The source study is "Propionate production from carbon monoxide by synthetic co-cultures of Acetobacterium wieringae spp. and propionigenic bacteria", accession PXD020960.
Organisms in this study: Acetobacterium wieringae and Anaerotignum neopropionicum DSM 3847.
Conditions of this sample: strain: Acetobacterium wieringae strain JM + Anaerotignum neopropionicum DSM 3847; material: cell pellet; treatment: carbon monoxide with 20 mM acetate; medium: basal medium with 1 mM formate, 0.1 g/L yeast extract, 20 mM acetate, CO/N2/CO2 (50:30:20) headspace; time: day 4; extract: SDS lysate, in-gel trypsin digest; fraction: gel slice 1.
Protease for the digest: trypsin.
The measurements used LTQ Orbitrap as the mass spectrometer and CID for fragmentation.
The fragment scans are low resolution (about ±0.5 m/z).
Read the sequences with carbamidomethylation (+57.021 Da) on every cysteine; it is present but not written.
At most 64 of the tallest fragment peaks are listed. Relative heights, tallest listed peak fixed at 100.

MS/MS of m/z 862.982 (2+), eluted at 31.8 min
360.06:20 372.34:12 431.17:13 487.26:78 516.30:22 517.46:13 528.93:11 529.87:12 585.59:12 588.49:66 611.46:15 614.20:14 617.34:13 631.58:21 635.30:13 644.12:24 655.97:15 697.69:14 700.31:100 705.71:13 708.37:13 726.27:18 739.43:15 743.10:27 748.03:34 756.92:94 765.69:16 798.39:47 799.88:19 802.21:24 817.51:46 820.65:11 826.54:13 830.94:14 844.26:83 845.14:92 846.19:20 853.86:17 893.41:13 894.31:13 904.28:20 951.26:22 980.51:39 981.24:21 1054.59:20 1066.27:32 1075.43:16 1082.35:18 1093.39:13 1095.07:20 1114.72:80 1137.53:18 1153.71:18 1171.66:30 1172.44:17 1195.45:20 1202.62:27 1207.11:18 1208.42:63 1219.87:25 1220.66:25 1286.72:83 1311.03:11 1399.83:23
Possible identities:
1. IVIIN(+0.98)GPLSGTATPTGGR, probability 0.98
Mods: deamidation on N5; Cleavages seen: 9 of 17; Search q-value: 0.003; Protein: Aldehyde ferredoxin oxidoreductase family protein (FXB42_01365, A0A5D0WVH4); Position in protein: 59-76; Species: Acetobacterium wieringae; Precursor neutral mass: 1723.949 Da; Order not shown by the fragments: I1-V2, L8-S9, G10-A12, P14-R18
What each peak is:
y5+	487.26
y6+	588.49
y9+	817.51
y12+	1114.72
y13+	1171.66
y14+	1286.72
y14++	644.12
y15+	1399.83
y15++	700.31
y16++	756.92
b6+	611.46
b7+	708.37
y13-H2O+	1153.71